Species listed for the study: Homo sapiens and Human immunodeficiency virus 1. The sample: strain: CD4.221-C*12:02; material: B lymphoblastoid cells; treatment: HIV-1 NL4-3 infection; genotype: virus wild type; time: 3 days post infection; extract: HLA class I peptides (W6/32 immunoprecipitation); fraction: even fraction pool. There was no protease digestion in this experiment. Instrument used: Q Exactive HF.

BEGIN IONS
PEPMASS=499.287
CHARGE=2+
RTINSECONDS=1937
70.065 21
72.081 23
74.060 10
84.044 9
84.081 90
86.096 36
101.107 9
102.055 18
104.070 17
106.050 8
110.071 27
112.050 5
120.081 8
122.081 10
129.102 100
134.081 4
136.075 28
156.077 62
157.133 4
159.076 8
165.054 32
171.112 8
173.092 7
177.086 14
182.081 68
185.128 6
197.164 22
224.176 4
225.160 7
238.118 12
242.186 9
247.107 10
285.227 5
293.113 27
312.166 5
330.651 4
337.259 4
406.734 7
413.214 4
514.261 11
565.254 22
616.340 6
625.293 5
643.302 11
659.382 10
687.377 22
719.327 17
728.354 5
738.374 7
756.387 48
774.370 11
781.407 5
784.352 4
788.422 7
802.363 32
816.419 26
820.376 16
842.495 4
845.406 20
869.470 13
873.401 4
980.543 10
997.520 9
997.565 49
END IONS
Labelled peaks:
  156.077 y1 +H
  312.166 y3 +GV
  413.214 y4 +T
  514.261 y5 +T
  643.302 y6 +E
  756.387 y7 +I
  869.470 y8 +I
  242.186 b2 +KI
  842.495 b8
  625.293 y6-H2O
  738.374 y7-H2O
  224.176 b2-H2O
  225.160 b2-NH3
  337.259 b3-H2O
  101.107 a1
  997.565 parent
  72.081 imm V
  74.060 imm T
  84.044 imm E-H2O
  84.081 imm K-NH3
  86.096 imm L/I
  102.055 imm E
  110.071 imm H
Leading candidate: KIIETTGVH - very high, 99%
Modifications: none
Chemical formula: C44H76N12O14
Theoretical neutral mass: 996.5604 Da
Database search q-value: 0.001
Protein's organism: Homo sapiens